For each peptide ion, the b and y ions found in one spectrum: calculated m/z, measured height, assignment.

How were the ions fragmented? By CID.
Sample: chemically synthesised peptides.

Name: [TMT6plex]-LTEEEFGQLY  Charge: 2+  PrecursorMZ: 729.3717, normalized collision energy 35
295.165 37 y_2
343.254 5 b_1
480.245 11 y_4
573.345 26 b_3
627.314 16 y_5
702.387 11 b_4
831.430 53 b_5
978.498 37 b_6
1035.520 5 b_7
1163.578 100 b_8
1276.662 5 b_9

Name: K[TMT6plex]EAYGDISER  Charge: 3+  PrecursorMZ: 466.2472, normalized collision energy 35
175.119 5 y_1
244.158 3 b_2++
252.642 2 y_4++
279.676 9 b_3++
304.162 7 y_2
310.156 1 y_5++
338.667 12 y_6++
361.208 35 b_4++
389.718 31 b_5++
391.194 51 y_3
420.198 68 y_7++
447.232 40 b_6++
455.717 28 y_8++
487.308 27 b_2
504.278 100 y_4
520.238 3 y_9++
547.290 17 b_8++
558.345 72 b_3
611.811 5 b_9++
619.305 30 y_5
676.326 76 y_6
721.408 8 b_4
778.430 2 b_5
839.389 8 y_7
893.457 2 b_6
910.427 2 y_8

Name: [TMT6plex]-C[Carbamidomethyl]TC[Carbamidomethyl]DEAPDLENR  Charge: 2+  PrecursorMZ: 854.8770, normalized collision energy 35
289.162 17 y_2
390.201 9 b_1
407.706 1 y_7++
418.204 2 y_3
491.249 4 b_2
531.289 83 y_4
646.315 4 y_5
651.279 5 b_3
743.368 22 y_6
766.306 100 b_4
814.405 38 y_7
895.349 48 b_5
943.448 61 y_8
966.386 52 b_6
1058.475 5 y_9
1063.439 1 b_7
1178.466 87 b_8
1218.505 6 y_10
1291.550 6 b_9
1319.553 12 y_11
1420.592 19 b_10
1534.635 6 b_11

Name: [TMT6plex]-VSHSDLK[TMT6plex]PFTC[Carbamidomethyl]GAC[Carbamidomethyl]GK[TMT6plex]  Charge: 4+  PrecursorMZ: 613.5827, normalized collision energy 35
188.642 1 y_1++
217.152 2 y_2++
277.168 3 b_3++
297.168 31 y_3++
320.684 5 b_4++
329.239 5 b_1
332.686 4 y_4++
361.197 4 y_5++
376.276 17 y_1
378.198 19 b_5++
409.248 47 b_7+++
416.271 4 b_2
433.297 100 y_2
434.740 24 b_6++
441.212 12 y_6++
490.622 16 b_9+++
491.736 8 y_7++
524.305 14 b_10+++
528.619 1 y_10+++
553.330 10 b_3
565.270 2 y_8++
566.314 10 y_11+++
577.648 15 b_11+++
593.328 96 y_3
596.655 88 b_12+++
604.656 14 y_12+++
620.334 74 b_13+++
633.667 2 y_13+++
640.362 4 b_4
661.895 6 b_8++
664.365 33 y_4
673.678 88 b_14+++
692.685 5 b_15+++
721.386 29 y_5
735.429 22 b_9++
755.389 13 b_5
785.953 23 b_10++
792.426 12 y_10++
848.968 10 y_11++
865.969 19 b_11++
868.473 6 b_6
881.417 8 y_6
894.479 19 b_12++
906.481 6 y_12++
929.998 56 b_13++
949.997 2 y_13++
982.465 5 y_7
1226.586 6 y_9

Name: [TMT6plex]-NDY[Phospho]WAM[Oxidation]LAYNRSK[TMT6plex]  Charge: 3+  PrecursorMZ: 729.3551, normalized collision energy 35
310.208 6 y_3++
344.213 24 b_1
367.230 13 y_4++
376.276 33 y_1
448.761 39 y_5++
459.240 92 b_2
463.308 43 y_2
484.280 60 y_6++
540.822 28 y_7++
614.339 30 y_8++
619.409 8 y_3
649.858 11 y_9++
733.452 10 y_4
742.898 14 y_10++
862.379 19 b_11++
864.413 100 y_11++
888.349 22 b_4
896.515 20 y_5
905.895 9 b_12++
921.926 34 y_12++
959.386 46 b_5
967.552 29 y_6
1080.636 7 y_7
1106.422 17 b_6
1219.506 8 b_7
1227.672 7 y_8
1290.543 9 b_8
1298.709 1 y_9
1453.606 2 b_9
1567.649 1 b_10

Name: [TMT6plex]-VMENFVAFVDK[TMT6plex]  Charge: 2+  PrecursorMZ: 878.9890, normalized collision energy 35
329.239 19 b_1
376.276 100 y_1
460.279 14 b_2
491.303 24 y_2
584.832 1 y_8++
589.322 30 b_3
590.371 25 y_3
649.353 1 y_9++
703.365 29 b_4
714.873 3 y_10++
737.440 41 y_4
808.477 64 y_5
850.433 91 b_5
907.545 31 y_6
949.501 59 b_6
1020.539 47 b_7
1054.613 25 y_7
1167.607 32 b_8
1168.656 42 y_8
1266.675 24 b_9
1297.699 13 y_9
1381.702 76 b_10
1428.740 33 y_10

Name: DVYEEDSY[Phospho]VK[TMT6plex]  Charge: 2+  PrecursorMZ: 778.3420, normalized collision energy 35
376.276 100 y_1
378.166 7 b_3
460.720 2 y_5++
475.344 96 y_2
507.209 10 b_4
525.241 6 y_6++
589.763 28 y_7++
636.251 23 b_5
671.294 83 y_8++
718.374 33 y_3
720.828 52 y_9++
751.278 38 b_6
805.406 43 y_4
838.310 18 b_7
920.433 43 y_5
1049.475 23 y_6
1081.340 41 b_8
1178.518 9 y_7
1180.408 62 b_9
1341.581 2 y_8

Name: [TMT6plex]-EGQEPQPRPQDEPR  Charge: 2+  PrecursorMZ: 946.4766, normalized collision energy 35
272.172 14 y_2
359.213 2 b_1
401.214 26 y_3
416.234 1 b_2
497.757 1 y_8++
516.241 3 y_4
544.293 6 b_3
610.313 7 y_10++
673.335 27 b_4
674.834 5 y_11++
741.353 9 y_6
746.373 21 b_11++
767.374 36 y_13++
810.894 4 b_12++
859.421 4 b_13++
897.454 2 y_7
898.447 8 b_6
994.506 3 y_8
995.500 1 b_7
1151.601 7 b_8
1219.618 23 y_10
1348.660 1 y_11
1376.712 3 b_10
1491.739 100 b_11
1533.740 1 y_13
1620.781 41 b_12
1717.834 1 b_13

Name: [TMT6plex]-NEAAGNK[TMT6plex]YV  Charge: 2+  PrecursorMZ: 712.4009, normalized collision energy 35
344.213 10 b_1
376.729 2 y_4++
473.256 33 b_2
476.277 2 y_7++
540.798 13 y_8++
544.293 22 b_3
572.330 47 b_7++
615.330 16 b_4
638.407 16 y_3
653.861 100 b_8++
672.351 16 b_5
752.450 6 y_4
786.394 7 b_6
809.472 21 y_5
880.509 24 y_6
951.546 29 y_7
1080.589 13 y_8

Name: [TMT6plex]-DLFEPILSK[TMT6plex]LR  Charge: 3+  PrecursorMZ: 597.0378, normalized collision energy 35
175.119 2 y_1
288.203 1 y_2
345.197 11 b_1
366.750 2 y_4++
423.292 4 y_5++
458.281 10 b_2
528.361 100 y_7++
605.350 10 b_3
645.461 1 y_3
666.416 12 y_9++
722.958 28 y_10++
732.493 5 y_4
734.392 72 b_4
751.455 18 b_9++
807.997 18 b_10++
831.445 2 b_5
845.577 5 y_5
944.529 7 b_6
1055.714 6 y_7
1057.613 2 b_7